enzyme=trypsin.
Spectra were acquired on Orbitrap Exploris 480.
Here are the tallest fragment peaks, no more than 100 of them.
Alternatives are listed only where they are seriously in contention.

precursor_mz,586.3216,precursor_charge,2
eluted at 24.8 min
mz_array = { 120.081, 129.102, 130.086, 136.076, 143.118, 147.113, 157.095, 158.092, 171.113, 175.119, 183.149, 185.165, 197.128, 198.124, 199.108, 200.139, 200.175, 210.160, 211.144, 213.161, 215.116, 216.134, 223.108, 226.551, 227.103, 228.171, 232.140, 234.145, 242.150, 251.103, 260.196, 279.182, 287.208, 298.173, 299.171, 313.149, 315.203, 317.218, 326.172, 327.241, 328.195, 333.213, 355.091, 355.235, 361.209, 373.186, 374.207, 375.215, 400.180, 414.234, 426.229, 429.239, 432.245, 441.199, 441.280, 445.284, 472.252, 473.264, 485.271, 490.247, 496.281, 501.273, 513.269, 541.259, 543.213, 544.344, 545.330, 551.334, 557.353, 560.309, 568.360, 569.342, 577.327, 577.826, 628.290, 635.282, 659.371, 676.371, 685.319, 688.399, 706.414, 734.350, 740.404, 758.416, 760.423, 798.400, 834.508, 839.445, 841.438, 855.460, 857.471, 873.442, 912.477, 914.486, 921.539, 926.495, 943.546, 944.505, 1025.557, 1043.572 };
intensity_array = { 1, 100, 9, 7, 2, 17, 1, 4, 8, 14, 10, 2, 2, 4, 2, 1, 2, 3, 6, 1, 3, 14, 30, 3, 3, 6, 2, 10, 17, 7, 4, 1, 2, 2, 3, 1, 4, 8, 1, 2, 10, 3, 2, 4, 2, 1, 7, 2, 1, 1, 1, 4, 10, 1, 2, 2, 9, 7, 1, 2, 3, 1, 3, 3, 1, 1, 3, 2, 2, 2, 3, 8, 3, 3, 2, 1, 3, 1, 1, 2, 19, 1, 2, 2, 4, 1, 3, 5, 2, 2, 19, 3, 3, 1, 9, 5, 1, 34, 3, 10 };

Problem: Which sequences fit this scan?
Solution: SYSKPLYVSK (prob. 99%)

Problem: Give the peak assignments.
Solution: 129.102: y1-H2O; 130.086: y1-NH3; 136.076: immonium Y; 147.113: y1; 216.134: y2-H2O; 223.108: a2; 234.145: y2; 251.103: b2; 315.203: y3-H2O; 333.213: y3; 374.207: int PLY; 496.281: y4; 513.269: b9^2; 560.309: int PLYVS; 676.371: b6; 688.399: y6-H2O; 706.414: y6; 834.508: y7; 921.539: y8

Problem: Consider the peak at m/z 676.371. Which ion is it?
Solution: What appears at m/z 676.371 is b6, namely the first 6 residues (SYSKPL), charge 1+.